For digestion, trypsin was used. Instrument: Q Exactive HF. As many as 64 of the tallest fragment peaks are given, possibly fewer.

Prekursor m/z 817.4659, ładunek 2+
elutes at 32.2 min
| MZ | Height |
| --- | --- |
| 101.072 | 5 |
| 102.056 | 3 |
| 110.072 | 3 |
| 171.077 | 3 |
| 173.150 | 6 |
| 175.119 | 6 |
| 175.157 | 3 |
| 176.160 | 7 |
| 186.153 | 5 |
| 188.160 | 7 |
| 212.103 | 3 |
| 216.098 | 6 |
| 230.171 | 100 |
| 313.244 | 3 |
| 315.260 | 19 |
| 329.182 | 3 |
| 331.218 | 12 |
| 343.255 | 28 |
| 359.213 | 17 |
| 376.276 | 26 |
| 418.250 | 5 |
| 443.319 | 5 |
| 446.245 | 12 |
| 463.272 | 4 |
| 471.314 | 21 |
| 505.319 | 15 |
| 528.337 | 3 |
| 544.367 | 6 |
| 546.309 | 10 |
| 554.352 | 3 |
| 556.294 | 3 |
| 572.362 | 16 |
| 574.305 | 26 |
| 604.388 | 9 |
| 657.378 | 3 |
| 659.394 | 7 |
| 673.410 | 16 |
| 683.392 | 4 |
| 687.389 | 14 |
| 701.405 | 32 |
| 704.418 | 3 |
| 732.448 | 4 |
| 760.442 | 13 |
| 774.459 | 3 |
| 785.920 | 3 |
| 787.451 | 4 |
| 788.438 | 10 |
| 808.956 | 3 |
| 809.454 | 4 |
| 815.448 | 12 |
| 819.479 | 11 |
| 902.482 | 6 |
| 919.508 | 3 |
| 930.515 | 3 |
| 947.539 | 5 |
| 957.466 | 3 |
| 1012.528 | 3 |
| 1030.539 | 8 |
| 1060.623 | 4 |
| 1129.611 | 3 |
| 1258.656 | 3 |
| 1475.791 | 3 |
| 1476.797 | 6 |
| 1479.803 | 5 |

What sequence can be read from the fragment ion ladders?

The precursor ion (m/z 817.4659, charge 2+) has a neutral mass of 1632.917 Da.

y series | from C-terminus | start H2O + H+ (19.018):
y1 376.276: +357.258 = K(+229.16)
y2 505.319: +129.043 = E
y3 604.388: +99.069 = V
y4 732.448: +128.060 = Q
y5 819.479: +87.031 = S
y6 947.539: +128.060 = Q
y7 1060.623: +113.084 = L/I
Subtracting the last y ion from MH+: 573.30 = residues not identified by this step

For the b series, read from the N-terminus and start from a proton (1.007):
b1 359.213: +358.206 = E with the terminal +229.16
b2 446.245: +87.032 = S
b3 574.305: +128.060 = Q
b4 687.389: +113.084 = L/I
b5 815.448: +128.059 = Q
b6 902.482: +87.034 = S
b7 1030.539: +128.057 = Q
b8 1129.611: +99.072 = V
b9 1258.656: +129.045 = E
Gap between the last b ion and the whole peptide (MH+, less water): 357.26 = K(+229.16)

Sequence matched: (tmt)-ESQLQSQVEK(tmt) (theoretical mass 1632.909 Da). Caveat: nothing in these steps tells L from I.

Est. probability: 99%
Assigned peaks: 101.072 immonium Q, 102.056 immonium E, 230.171 tag ion, 329.182 int. SQL, 331.218 a1, 359.213 b1, 376.276 y1, 418.250 a2, 446.245 b2, 505.319 y2, 546.309 a3, 556.294 b3-H2O, 574.305 b3, 604.388 y3, 659.394 a4, 687.389 b4, 732.448 y4, 787.451 a5, 808.956 precursor-NH3^2, 809.454 precursor-NH3^2 13C, 815.448 b5, 819.479 y5, 902.482 b6, 930.515 y6-NH3, 947.539 y6, 1012.528 b7-H2O, 1030.539 b7, 1060.623 y7, 1129.611 b8, 1258.656 b9